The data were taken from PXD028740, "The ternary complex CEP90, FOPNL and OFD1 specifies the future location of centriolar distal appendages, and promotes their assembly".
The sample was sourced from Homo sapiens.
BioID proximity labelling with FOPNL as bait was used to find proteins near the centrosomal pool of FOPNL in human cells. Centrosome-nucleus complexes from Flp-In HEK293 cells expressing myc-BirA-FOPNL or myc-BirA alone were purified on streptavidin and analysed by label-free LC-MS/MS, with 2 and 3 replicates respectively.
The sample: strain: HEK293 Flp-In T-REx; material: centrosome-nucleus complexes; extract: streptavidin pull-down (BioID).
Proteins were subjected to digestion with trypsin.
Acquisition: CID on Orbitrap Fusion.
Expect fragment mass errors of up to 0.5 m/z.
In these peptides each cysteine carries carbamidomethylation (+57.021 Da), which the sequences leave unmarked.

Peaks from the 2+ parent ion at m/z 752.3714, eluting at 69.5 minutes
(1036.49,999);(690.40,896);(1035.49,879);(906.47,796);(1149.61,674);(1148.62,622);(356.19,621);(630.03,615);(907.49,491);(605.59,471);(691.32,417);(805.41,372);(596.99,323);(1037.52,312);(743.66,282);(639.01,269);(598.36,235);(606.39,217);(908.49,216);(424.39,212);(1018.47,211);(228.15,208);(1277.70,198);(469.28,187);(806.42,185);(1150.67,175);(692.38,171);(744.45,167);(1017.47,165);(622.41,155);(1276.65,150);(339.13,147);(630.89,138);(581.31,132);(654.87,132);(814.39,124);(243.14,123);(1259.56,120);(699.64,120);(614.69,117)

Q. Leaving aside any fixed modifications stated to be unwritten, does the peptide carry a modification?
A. No, none to report.

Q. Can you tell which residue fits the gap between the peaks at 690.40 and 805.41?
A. gap=115.01; residue=aspartate (D); residue mass=115.03

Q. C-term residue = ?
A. Lysine (K).

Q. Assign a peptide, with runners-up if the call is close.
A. LNQLETDPSLDMK (high)

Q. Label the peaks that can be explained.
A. [(690.40, "y6"), (805.41, "y7"), (906.47, "y8"), (1035.49, "y9"), (1148.62, "y10"), (1276.65, "y11"), (639.01, "y11^2"), (228.15, "b2"), (356.19, "b3"), (469.28, "b4"), (598.36, "b5"), (814.39, "b7"), (1017.47, "y9-H2O"), (1018.47, "y9-NH3"), (1259.56, "y11-NH3"), (630.03, "y11-H2O^2"), (339.13, "b3-NH3"), (581.31, "b5-NH3"), (743.66, "precursor-H2O^2"), (691.32, "y6+i"), (806.42, "y7+i"), (907.49, "y8+i")]

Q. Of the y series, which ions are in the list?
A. y6, y7, y8, y9, y10 and y11.

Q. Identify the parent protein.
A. Serine/arginine repetitive matrix protein 2 (SRRM2, Q9UQ35), residues 1360 to 1372.

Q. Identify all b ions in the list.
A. b2, b3, b4, b5 and b7.

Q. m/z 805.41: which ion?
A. m/z 805.41 is assigned as y7, that is, the last 7 residues (DPSLDMK), charge 1+.